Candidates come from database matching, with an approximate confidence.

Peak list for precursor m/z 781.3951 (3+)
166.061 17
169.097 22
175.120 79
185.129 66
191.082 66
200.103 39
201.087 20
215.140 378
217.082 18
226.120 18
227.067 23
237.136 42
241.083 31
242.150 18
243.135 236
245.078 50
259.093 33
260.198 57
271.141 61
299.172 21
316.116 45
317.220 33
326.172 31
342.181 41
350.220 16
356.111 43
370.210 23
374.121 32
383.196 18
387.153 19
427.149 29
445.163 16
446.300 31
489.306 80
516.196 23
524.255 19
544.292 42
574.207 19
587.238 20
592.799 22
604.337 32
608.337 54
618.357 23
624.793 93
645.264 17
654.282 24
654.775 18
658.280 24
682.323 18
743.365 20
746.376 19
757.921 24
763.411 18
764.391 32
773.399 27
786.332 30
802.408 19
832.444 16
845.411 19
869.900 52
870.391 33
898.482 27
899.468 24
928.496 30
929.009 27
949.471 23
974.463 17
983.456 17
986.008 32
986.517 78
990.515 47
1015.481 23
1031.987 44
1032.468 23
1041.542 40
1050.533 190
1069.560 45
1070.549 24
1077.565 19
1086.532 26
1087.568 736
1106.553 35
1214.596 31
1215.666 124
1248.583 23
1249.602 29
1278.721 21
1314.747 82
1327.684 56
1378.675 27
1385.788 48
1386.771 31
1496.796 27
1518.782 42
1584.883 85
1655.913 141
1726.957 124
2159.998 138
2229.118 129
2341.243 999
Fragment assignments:
m/z 260.198: y(2)+
m/z 317.220: y(3)+
m/z 489.306: y(5)+
m/z 604.337: y(6)+
m/z 832.444: y(8)+
m/z 990.515: y(10)+
m/z 1087.568: y(11)+
m/z 544.292: y(11)++
m/z 1215.666: y(12)+
m/z 608.337: y(12)++
m/z 1314.747: y(13)+
m/z 1385.788: y(14)+
m/z 1584.883: y(16)+
m/z 1655.913: y(17)+
m/z 1726.957: y(18)+
m/z 928.496: y(19)++
m/z 986.008: y(20)++
m/z 1050.533: y(21)++
m/z 2229.118: y(22)+
m/z 243.135: b(2)+
m/z 1069.560: y(11)-H2O+
m/z 1070.549: y(11)-NH3+
m/z 1496.796: y(15)-NH3+
m/z 1041.542: y(21)-H2O++
m/z 1106.553: y(22)-NH3++
m/z 215.140: a(2)+
m/z 200.103: internal AQ
m/z 201.087: internal EA
m/z 217.082: internal DT
m/z 227.067: internal ED-H2O
m/z 241.083: internal EE-H2O
m/z 242.150: internal AGL
m/z 245.078: internal ED
m/z 259.093: internal EE
m/z 271.141: internal AAQ
m/z 299.172: internal QAV
m/z 316.116: internal DEA
m/z 342.181: internal AAAQ
m/z 356.111: internal EED-H2O
m/z 370.210: internal AQAV
m/z 374.121: internal EED
m/z 387.153: internal DEAA
m/z 445.163: internal EDEA
Top candidate: IEEDEAAAQAVKPGTVEDTAGLK (0.99)
Modifications: none | Precursor error: -0.6 ppm | Matched intensity: 55% | Bonds covered: 17 of 22 | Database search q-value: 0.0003 | Source protein: Uncharacterized protein (SRIMR7_04380, A0ABY3YTN1) | Location: 17-39 | Order taken from the database: A8-Q9, G14-T15, V16-E17, T19-A20, L22-K23

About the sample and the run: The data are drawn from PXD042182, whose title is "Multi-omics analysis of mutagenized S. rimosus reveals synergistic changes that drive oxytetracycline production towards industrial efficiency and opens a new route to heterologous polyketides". In terms of species, the sample is from Streptomyces rimosus subsp. rimosus. Proteins were cut into peptides with trypsin. Acquisition was done on Q Exactive HF. Note that fragments of known charge are reported as if singly charged.